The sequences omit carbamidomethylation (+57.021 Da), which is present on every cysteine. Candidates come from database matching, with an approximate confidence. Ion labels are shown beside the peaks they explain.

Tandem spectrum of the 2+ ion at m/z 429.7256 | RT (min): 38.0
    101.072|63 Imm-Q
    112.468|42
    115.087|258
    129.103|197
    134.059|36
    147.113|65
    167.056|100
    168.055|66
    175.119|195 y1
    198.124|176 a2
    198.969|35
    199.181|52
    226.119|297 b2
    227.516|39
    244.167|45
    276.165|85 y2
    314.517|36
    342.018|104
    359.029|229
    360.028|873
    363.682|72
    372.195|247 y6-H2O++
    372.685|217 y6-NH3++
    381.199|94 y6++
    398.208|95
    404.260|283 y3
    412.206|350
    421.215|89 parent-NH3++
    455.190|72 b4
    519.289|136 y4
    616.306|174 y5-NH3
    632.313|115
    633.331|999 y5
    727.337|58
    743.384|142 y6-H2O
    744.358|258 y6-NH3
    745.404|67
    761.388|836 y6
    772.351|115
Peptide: PQNDKTR (very high, 99%)
PTMs: none; Calculated mass: 857.4355 Da; Precursor error: +1.3 ppm; Share of listed intensity explained: 59%; Protein: Small ribosomal subunit protein bS1m (MRP51, Q02950); Protein's organism: Saccharomyces cerevisiae; Measured neutral mass: 857.437 Da; Peptide ends: one end was not made by the enzyme

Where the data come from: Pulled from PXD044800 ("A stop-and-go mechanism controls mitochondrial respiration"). In terms of species, the sample is from Saccharomyces cerevisiae. Sample conditions: material: mitochondria. Digest: trypsin. The mass spectrometer was Orbitrap Exploris 480.